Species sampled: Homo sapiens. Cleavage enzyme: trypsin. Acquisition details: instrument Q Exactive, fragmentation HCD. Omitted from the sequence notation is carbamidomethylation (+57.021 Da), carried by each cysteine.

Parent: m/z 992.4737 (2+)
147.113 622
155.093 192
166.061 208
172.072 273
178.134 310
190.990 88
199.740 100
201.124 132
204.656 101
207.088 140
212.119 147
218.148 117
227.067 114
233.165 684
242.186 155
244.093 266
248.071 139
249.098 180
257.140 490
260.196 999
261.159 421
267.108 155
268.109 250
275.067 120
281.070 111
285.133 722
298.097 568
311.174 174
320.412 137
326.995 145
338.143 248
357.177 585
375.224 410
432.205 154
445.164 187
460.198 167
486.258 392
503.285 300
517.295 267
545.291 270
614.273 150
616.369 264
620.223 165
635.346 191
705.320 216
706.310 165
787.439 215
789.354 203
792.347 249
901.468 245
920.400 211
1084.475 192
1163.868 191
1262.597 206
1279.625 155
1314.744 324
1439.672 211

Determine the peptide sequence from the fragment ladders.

Precursor: m/z 992.4737; charge: 2+; neutral mass: 1982.933 Da.

y series read C-terminus first; origin at water plus a proton (19.018):
y1 147.113: +128.095 = K
y2 260.196: +113.083 = L/I
y3 375.224: +115.028 = D
y4 503.285: +128.061 = Q
y5 616.369: +113.084 = L/I
y7 787.439: +171.070 = tentatively G + N, order unknown
y8 901.468: +114.029 = N
y ion 1279.625: +378.157 = an unresolved gap
y ion 1439.672: +160.047 = C(+57.02)
Last y -> MH+ (whole peptide): 544.27 = an unresolved gap

Reading the b ions from the N-terminus, with a proton (1.007) as the start:
b2 261.159: +260.152 = tentatively F + L/I, order unknown
b4 545.291: +284.132 = tentatively F + H, order unknown
b5 705.320: +160.029 = C(+57.02)
b6 792.347: +87.027 = S
b7 920.400: +128.053 = Q

From b 920.400, y 901.468 and the neutral mass: 163.08 = Y

That gives [260.152][284.132]CSQYN[171.070]LQDLK; these steps do not settle the rest. Any L could be I.

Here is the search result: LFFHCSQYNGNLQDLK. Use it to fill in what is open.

- LF: calculated 260.152, observed 260.152
- FH: calculated 284.127, observed 284.132
- GN: calculated 171.064, observed 171.070
Its calculated mass is 1982.931 Da, and the precursor gives 1982.933.

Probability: 99%
Fragment annotation: 147.113 (y_1), 172.072 (int. NG), 233.165 (a_2), 242.186 (y_2-H2O), 244.093 (int. QD), 248.071 (int. CS), 257.140 (int. FH-CO), 260.196 (y_2), 261.159 (b_2), 285.133 (int. FH), 298.097 (int. HC), 357.177 (int. LQD), 375.224 (y_3), 432.205 (int. FFH), 445.164 (int. FHC), 486.258 (y_4-NH3), 503.285 (y_4), 517.295 (a_4), 545.291 (b_4), 616.369 (y_5), 705.320 (b_5), 787.439 (y_7), 792.347 (b_6), 901.468 (y_8), 920.400 (b_7), 1262.597 (y_11-NH3), 1279.625 (y_11), 1439.672 (y_12)